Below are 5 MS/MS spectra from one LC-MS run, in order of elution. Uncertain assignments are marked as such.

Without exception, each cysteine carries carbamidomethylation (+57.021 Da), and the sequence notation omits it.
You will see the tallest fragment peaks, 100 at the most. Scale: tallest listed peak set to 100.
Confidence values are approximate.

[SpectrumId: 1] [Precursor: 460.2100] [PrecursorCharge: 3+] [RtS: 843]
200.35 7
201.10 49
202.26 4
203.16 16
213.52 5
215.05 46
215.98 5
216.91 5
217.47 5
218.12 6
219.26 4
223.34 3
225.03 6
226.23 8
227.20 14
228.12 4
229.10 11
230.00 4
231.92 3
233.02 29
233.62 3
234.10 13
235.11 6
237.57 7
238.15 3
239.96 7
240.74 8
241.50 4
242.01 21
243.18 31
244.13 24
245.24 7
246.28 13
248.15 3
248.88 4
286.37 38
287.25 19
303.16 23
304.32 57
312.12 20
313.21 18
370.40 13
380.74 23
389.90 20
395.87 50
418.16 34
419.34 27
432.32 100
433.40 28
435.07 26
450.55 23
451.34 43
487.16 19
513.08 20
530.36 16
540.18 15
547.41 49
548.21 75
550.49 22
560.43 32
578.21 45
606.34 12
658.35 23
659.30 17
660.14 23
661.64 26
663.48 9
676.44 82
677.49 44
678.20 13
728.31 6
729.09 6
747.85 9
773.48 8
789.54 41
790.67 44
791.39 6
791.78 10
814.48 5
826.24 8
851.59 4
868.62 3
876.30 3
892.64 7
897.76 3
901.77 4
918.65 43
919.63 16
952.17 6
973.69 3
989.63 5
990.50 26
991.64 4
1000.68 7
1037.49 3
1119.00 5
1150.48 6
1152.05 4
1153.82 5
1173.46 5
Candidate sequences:
1. EMEAELEDERK - 90%
Monoisotopic mass: 1377.6082 Da
Precursor neutral mass: 1377.608 Da
Annotated peaks: y3 432.32 | y4 547.41 | y5 676.44 | y5^3+ 226.23 | y6 789.54 | y7 918.65 | y8 989.63 | b2-H2O 243.18 | y3 isotope 433.40 | y5 isotope 677.49 | y7 isotope 919.63

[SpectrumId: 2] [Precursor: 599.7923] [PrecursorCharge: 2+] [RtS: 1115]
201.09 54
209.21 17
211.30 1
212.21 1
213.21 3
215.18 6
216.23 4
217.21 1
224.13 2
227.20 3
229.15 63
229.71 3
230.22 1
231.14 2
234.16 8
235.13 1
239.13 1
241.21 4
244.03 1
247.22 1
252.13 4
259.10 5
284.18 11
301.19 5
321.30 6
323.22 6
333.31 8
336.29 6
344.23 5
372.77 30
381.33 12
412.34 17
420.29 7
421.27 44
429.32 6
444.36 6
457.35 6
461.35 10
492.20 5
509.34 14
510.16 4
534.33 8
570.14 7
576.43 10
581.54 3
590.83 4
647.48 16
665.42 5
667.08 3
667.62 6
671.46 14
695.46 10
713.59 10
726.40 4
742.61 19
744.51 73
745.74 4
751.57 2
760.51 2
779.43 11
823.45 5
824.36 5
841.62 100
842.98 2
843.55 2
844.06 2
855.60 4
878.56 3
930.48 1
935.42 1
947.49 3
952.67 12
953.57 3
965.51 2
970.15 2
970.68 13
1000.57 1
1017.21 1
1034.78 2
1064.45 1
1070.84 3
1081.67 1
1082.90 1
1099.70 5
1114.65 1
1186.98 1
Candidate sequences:
1. VEEAM(+15.99)FTSLR - 99%
Monoisotopic mass: 1197.5700 Da
Organism: Homo sapiens
Precursor neutral mass: 1197.570 Da
Annotated peaks: y7 841.62 | y7^2+ 421.27 | y8 970.68 | y9 1099.70 | b2 229.15 | b4 429.32 | b5 576.43 | y8-H2O 952.67 | a2 201.09 | a6 695.46 | y7-H2O^2+ or b4-NH3 412.34

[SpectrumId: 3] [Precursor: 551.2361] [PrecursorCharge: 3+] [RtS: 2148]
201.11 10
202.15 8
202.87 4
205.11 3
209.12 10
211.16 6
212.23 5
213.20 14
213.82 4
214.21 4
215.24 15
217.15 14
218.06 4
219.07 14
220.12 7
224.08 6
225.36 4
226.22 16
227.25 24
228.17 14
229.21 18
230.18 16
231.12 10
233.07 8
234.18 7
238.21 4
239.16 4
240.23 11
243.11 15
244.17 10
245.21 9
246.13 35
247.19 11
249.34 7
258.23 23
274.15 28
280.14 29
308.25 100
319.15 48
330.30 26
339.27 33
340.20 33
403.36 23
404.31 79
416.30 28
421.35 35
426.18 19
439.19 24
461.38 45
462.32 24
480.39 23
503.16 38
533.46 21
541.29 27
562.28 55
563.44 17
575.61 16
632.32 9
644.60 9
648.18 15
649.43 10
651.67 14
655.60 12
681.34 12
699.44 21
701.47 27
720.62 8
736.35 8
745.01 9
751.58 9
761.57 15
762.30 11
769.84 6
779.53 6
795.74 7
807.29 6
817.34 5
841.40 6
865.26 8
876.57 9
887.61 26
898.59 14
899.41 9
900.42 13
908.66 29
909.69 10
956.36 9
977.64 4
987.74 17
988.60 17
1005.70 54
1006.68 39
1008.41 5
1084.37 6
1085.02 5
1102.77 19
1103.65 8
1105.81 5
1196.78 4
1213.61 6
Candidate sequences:
1. M(+15.99)GTEKESPEPDCQK - 90%
Monoisotopic mass: 1650.6865 Da
Organism: Homo sapiens
Precursor neutral mass: 1650.686 Da
Annotated peaks: b2 205.11 | b8 876.57 | b8^2+ 439.19 | b9^2+ 503.16 | y2-NH3 258.23 | b10-H2O 1084.37

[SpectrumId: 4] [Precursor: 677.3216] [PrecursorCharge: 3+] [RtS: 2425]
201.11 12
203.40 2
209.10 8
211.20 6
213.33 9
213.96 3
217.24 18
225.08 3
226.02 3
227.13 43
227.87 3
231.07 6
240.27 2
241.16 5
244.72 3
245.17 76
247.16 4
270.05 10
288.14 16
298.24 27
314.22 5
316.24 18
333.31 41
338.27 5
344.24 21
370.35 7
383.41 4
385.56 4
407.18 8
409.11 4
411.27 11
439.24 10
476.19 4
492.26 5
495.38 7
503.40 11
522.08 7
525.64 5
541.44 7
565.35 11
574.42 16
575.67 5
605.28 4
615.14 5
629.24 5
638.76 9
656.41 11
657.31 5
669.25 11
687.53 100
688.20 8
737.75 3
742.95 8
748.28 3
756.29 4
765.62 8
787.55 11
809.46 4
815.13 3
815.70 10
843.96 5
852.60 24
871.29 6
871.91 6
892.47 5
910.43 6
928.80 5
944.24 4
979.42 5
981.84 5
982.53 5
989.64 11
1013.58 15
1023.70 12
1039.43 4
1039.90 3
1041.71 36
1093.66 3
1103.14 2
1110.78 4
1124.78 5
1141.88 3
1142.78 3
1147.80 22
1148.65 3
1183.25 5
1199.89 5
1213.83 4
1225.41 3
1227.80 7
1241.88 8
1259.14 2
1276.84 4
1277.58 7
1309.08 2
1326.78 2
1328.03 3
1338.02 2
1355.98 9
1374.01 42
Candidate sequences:
1. SLSLCNM(+15.99)FLDEMAKQAR - 85%
2. SLSLCNMFLDEM(+15.99)AKQAR - 15%
The doubt is over which residue is modified.
Monoisotopic mass: 2028.9431 Da
Organism: Homo sapiens
Precursor neutral mass: 2028.943 Da
Annotated peaks for the leading candidate: y13^2+ 815.70 | y14^2+ 871.91 | b2 201.11 | b3 288.14 | y11-H2O^2+ 669.25 | b3-H2O 270.05

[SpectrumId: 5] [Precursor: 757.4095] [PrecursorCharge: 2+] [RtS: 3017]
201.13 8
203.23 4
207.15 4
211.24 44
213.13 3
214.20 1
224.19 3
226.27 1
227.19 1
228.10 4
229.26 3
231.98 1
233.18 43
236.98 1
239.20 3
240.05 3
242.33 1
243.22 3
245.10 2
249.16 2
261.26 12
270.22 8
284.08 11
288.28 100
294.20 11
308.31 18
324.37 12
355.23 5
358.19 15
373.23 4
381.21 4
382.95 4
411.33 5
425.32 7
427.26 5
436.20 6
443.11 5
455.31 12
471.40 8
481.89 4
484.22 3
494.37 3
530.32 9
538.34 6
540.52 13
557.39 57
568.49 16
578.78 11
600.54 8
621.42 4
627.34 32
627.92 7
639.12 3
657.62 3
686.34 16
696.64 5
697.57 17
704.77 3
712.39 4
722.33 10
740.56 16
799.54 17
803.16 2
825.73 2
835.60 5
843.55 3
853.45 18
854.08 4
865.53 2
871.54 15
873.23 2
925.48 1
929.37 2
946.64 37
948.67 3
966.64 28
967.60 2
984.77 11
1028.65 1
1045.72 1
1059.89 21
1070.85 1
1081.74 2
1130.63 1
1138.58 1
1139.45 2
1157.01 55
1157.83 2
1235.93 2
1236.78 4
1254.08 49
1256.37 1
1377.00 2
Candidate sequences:
1. M(+15.99)LLGHM(+15.99)PTVELLK - 50%
2. AELESMPPRKSLR - 5%
Another sequence also explains some of the peaks.
Precursor neutral mass: 1512.804 Da
Annotated peaks for the leading candidate: y3 373.23 | y7 799.54 | y8 946.64 | y11 1254.08 | y11^2+ 627.34 | b2 261.26 | b5 568.49 | b6^2+ 358.19 | b6-H2O 697.57 | a2 233.18 | a5 540.52

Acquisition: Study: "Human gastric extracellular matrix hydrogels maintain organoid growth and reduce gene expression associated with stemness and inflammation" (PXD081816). Taxonomy: Homo sapiens. Experimental condition: clinical group: normal; extract: chloroform/methanol precipitated protein, tryptic digest. Enzyme: trypsin. Acquired on Orbitrap Eclipse. The fragment scans are low resolution (about ±0.5 m/z).